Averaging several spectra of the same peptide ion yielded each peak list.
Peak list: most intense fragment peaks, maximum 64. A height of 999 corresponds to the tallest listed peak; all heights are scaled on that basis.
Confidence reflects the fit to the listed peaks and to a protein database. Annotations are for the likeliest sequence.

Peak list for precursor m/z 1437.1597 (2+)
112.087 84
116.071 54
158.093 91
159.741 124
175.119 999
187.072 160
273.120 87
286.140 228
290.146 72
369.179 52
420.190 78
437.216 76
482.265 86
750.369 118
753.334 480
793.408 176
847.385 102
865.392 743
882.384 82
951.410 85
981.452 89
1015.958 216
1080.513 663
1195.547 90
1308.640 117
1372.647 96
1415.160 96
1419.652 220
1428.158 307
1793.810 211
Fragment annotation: 175.119 is y1, 865.392 is b8, 753.334 is y6, 1428.158 is prec-H2O 2+, 286.140 is b3, 1419.652 is b14-NH3, 1793.810 is b17, 187.072 is b2, 750.369 is b7, 1308.640 is y11, 847.385 is b8-H2O, 1372.647 is y25 2+, 158.093 is y1-NH3, 1195.547 is y10, 981.452 is y8, 273.120 is y2-NH3, 482.265 is b5-H2O, 112.087 is imm(R-NH3), 882.384 is y7, 420.190 is y3-NH3, 437.216 is y3, 290.146 is y2
Plausible peptides: {"EGVITVEDGTGLQDELDVVEGMQFDR, carrying a sodium ion in place of a proton (+21.982 Da) at an undetermined site": "99%"}
Species: Escherichia coli

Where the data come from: Origin (species): Escherichia coli. The fragments were produced by HCD.